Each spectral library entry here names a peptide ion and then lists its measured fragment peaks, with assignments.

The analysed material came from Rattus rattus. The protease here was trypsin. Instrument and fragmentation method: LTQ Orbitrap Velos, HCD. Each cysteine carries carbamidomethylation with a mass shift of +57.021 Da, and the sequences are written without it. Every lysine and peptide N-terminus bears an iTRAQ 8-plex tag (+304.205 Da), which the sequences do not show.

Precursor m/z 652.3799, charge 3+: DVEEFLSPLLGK
pk 102.055 51 (imm E)
pk 102.718 35
pk 139.087 26
pk 141.095 35
pk 143.101 42
pk 145.106 36
pk 147.109 45
pk 149.116 27
pk 157.097 49 (internal SP-CO)
pk 183.113 22 (internal LS-H2O)
pk 183.149 402 (internal PL-CO)
pk 185.092 58 (internal SP)
pk 199.181 28
pk 201.124 42 (internal LS)
pk 201.184 131
pk 203.184 81
pk 205.190 40
pk 211.144 275 (internal PL)
pk 219.194 143
pk 221.194 81
pk 223.201 47
pk 227.122 23
pk 233.165 19
pk 259.092 35 (internal EE)
pk 280.166 29 (internal LSP-H2O)
pk 290.152 35
pk 298.176 99 (internal LSP)
pk 305.210 54 (whole tag)
pk 324.228 44 (internal PLL)
pk 324.677 32
pk 330.181 82
pk 389.199 72
pk 403.238 27
pk 416.282 114 (y5^2)
pk 420.236 333 (b1)
pk 429.089 86
pk 445.120 422
pk 451.315 182 (y1)
pk 462.733 38
pk 491.313 33 (a2)
pk 507.337 33 (y7-H2O^2)
pk 508.337 920 (y2)
pk 519.305 198 (b2)
pk 553.785 35
pk 562.791 44
pk 588.315 37
pk 620.359 23
pk 621.420 531 (y3)
pk 648.347 331 (b3)
pk 734.504 126 (y4)
pk 749.393 73 (a4)
pk 759.380 26 (b4-H2O)
pk 776.385 33
pk 777.390 999 (b4)
pk 831.558 311 (y5)
pk 896.463 130 (a5)
pk 906.453 37 (b5-H2O)
pk 918.590 91 (y6)
pk 923.469 28
pk 924.459 659 (b5)
pk 1009.544 25 (a6)
pk 1037.543 150 (b6)
pk 1106.565 231 (b7-H2O)
pk 1124.572 104 (b7)
Confidence in the match: very strong, 99%

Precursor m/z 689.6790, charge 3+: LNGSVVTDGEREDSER
pk 112.087 37 (imm R-NH3)
pk 141.094 47
pk 143.102 39
pk 145.102 53
pk 147.110 46
pk 158.093 46 (y1-NH3)
pk 159.104 34
pk 163.111 33
pk 175.119 410 (y1)
pk 201.185 125
pk 203.184 88
pk 205.191 46
pk 219.195 56
pk 221.195 47
pk 305.209 47 (whole tag)
pk 340.162 37
pk 390.299 43 (a1)
pk 391.194 477 (y3)
pk 396.186 90 (y6^2)
pk 418.294 199 (b1)
pk 429.089 54
pk 432.219 33
pk 441.219 61
pk 444.584 999
pk 445.120 240
pk 451.317 51
pk 489.219 936 (y8^2)
pk 506.221 75 (y4)
pk 532.338 81 (b2)
pk 587.242 113
pk 589.356 52 (b3)
pk 635.264 76 (y5)
pk 646.790 55 (y11^2)
pk 658.380 86 (b4-H2O)
pk 667.882 90
pk 676.391 138 (b4)
pk 681.376 36
pk 684.007 59 (p-NH3^3)
pk 739.840 34 (y13^2)
pk 757.450 36 (b5-H2O)
pk 768.351 97 (y14^2)
pk 774.339 39 (y6-NH3)
pk 775.458 122 (b5)
pk 803.319 82
pk 816.861 53 (y15-NH3^2)
pk 821.328 33
pk 825.373 225 (y15^2)
pk 838.924 95 (b13^2)
pk 872.911 37
pk 873.414 51
pk 874.526 43 (b6)
pk 881.915 440
pk 917.402 36
pk 923.921 34
pk 924.927 62
pk 946.957 42 (b15^2)
pk 960.400 69 (y8-NH3)
pk 960.960 38
pk 961.969 51
pk 962.972 56
pk 977.431 77 (y8)
pk 1075.417 45
pk 1090.604 84 (b8)
pk 1176.481 76 (y10-NH3)
Confidence in the match: very strong, 99%

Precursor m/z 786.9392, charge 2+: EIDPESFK
pk 102.055 48 (imm E)
pk 110.071 51
pk 129.102 45
pk 136.076 84
pk 139.087 94
pk 141.094 146
pk 143.101 138
pk 145.102 147
pk 147.109 119
pk 149.116 72
pk 157.097 45
pk 158.092 76
pk 159.104 98
pk 161.111 83
pk 163.111 82
pk 165.118 37
pk 175.119 211
pk 185.092 72
pk 188.111 53
pk 199.108 61
pk 201.184 614
pk 203.184 359
pk 205.190 207
pk 213.087 94
pk 215.122 45
pk 219.194 183
pk 221.194 116
pk 223.201 66
pk 227.102 118
pk 229.132 46
pk 233.132 53
pk 246.156 500
pk 251.141 37
pk 296.125 91 (internal PES-H2O)
pk 304.226 48
pk 305.209 85 (whole tag)
pk 310.139 61
pk 314.134 92 (internal PES)
pk 342.130 47 (internal DPE)
pk 406.257 141 (a1)
pk 411.154 36
pk 415.198 34
pk 418.230 50
pk 419.254 69
pk 433.245 51
pk 434.252 999 (b1)
pk 445.120 150
pk 451.315 178 (y1)
pk 488.210 41
pk 494.278 62
pk 501.331 39
pk 519.341 92 (a2)
pk 547.336 144 (b2)
pk 598.384 49 (y2)
pk 607.309 67
pk 644.357 61 (b3-H2O)
pk 661.354 39
pk 662.363 579 (b3)
pk 685.415 61 (y3)
pk 701.368 76
pk 738.401 34
pk 829.316 35
pk 835.454 202
pk 911.512 89 (y5)
Confidence in the match: very strong, 99%

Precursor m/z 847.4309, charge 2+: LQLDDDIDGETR
pk 100.051 35
pk 112.087 48 (imm R-NH3)
pk 136.076 43
pk 139.087 53
pk 141.094 109
pk 143.101 119
pk 144.077 76
pk 145.102 116
pk 147.109 104
pk 149.116 38
pk 158.092 191 (y1-NH3)
pk 159.104 47
pk 161.111 56
pk 163.111 48
pk 175.119 414 (y1)
pk 187.071 58 (internal GE)
pk 197.129 67
pk 201.124 55 (internal LD-CO)
pk 201.184 283
pk 203.184 152
pk 205.190 74
pk 213.087 43
pk 215.115 36
pk 216.134 41
pk 217.137 50
pk 219.194 69
pk 221.194 40
pk 225.124 73
pk 229.118 67 (internal LD)
pk 231.061 58 (internal DD)
pk 232.140 54
pk 241.130 46
pk 242.150 71 (internal QL)
pk 259.140 246 (y2-NH3)
pk 272.070 34
pk 276.167 841 (y2)
pk 288.119 36 (internal GET)
pk 302.099 47 (internal DGE)
pk 304.226 152
pk 305.209 102 (whole tag)
pk 328.169 93
pk 340.150 37
pk 344.145 48 (internal LDD)
pk 346.088 118 (internal DDD)
pk 390.298 109 (a1)
pk 418.204 39
pk 418.294 405 (b1)
pk 427.193 83
pk 435.321 46
pk 444.219 41 (y4-H2O)
pk 445.120 134
pk 445.203 65 (y4-NH3)
pk 459.172 82 (internal LDDD)
pk 462.231 999 (y4)
pk 518.358 51 (a2)
pk 546.353 175 (b2)
pk 560.231 55 (y5-NH3)
pk 569.220 53
pk 570.205 42
pk 577.258 68 (y5)
pk 690.341 268 (y6)
pk 805.370 155 (y7)
pk 920.396 78 (y8)
pk 1004.515 41 (b6)
Confidence in the match: very strong, 99%

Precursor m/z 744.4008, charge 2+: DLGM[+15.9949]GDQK
pk 101.071 18 (imm Q)
pk 129.102 19
pk 130.086 34
pk 139.087 65
pk 141.094 95
pk 143.101 102
pk 145.108 94
pk 147.109 92
pk 149.116 53
pk 157.097 41
pk 158.118 85
pk 159.104 62
pk 161.111 62
pk 163.111 64
pk 165.118 32
pk 170.100 19
pk 186.076 32
pk 187.126 29
pk 188.110 48
pk 188.128 30
pk 188.153 23
pk 201.184 495
pk 203.184 281
pk 205.190 169
pk 219.194 161
pk 221.194 85
pk 223.201 54
pk 229.122 20
pk 233.134 28
pk 256.093 19
pk 258.145 33
pk 275.172 19
pk 287.143 19
pk 298.158 30
pk 305.210 65 (whole tag)
pk 315.138 21
pk 322.236 52
pk 342.157 21
pk 344.164 46
pk 372.158 25
pk 419.233 49
pk 420.236 999 (b1)
pk 429.088 48
pk 444.231 37
pk 444.582 19
pk 445.120 233
pk 451.315 110 (y1)
pk 505.326 81 (a2)
pk 533.320 121 (b2)
pk 561.362 40 (y2-H2O)
pk 562.347 103 (a3)
pk 579.374 78 (y2)
pk 587.278 18
pk 590.342 201 (b3)
pk 673.379 66 (b4-CH4SO)
pk 700.363 22
pk 730.402 33 (b5-CH4SO)
pk 751.425 39 (y4)
pk 845.428 144 (b6-CH4SO)
pk 891.483 31 (y6-CH4SO)
pk 973.488 36 (b7-CH4SO)
pk 991.503 19
pk 1004.564 20 (y7-CH4SO)
pk 1119.588 44
Confidence in the match: very strong, 99%

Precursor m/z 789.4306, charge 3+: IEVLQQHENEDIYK
pk 101.071 176 (imm Q)
pk 110.072 998 (imm H)
pk 129.067 42
pk 136.076 111 (imm Y)
pk 139.087 70
pk 141.094 169
pk 143.101 153
pk 145.107 119
pk 147.109 124
pk 149.117 59
pk 157.098 46
pk 159.104 96
pk 161.111 84
pk 163.112 64
pk 165.118 51
pk 201.184 632
pk 203.184 351
pk 205.191 174
pk 219.195 244
pk 220.120 61
pk 221.104 153
pk 221.195 122
pk 223.202 66
pk 226.082 38 (internal EN-H2O)
pk 229.117 54 (internal EV)
pk 233.132 39
pk 239.115 104 (internal HE-CO)
pk 240.099 40
pk 242.151 100 (internal LQ)
pk 243.135 113
pk 244.094 47 (internal EN)
pk 248.115 53
pk 249.099 171 (internal HE-H2O)
pk 257.126 43 (internal QQ)
pk 266.125 47 (internal QH)
pk 267.109 137 (internal HE)
pk 304.227 44
pk 305.210 161 (whole tag)
pk 323.708 46
pk 342.201 64 (internal EVL)
pk 359.119 59 (internal NED)
pk 363.142 67 (internal HEN-H2O)
pk 378.142 59
pk 381.152 47 (internal HEN)
pk 390.300 120 (a1)
pk 394.187 40 (internal QQH)
pk 418.295 556 (b1)
pk 451.317 291 (y1)
pk 519.343 89 (a2)
pk 546.338 46
pk 547.338 999 (b2)
pk 614.380 191 (y2)
pk 618.414 138 (a3)
pk 625.225 114
pk 641.360 48 (b8^2)
pk 645.403 42
pk 646.407 842 (b3)
pk 727.469 75 (y3)
pk 736.262 42
pk 759.492 385 (b4)
pk 776.515 64
pk 887.548 278 (b5)
pk 904.579 62
pk 1015.609 166 (b6)
Confidence in the match: very strong, 99%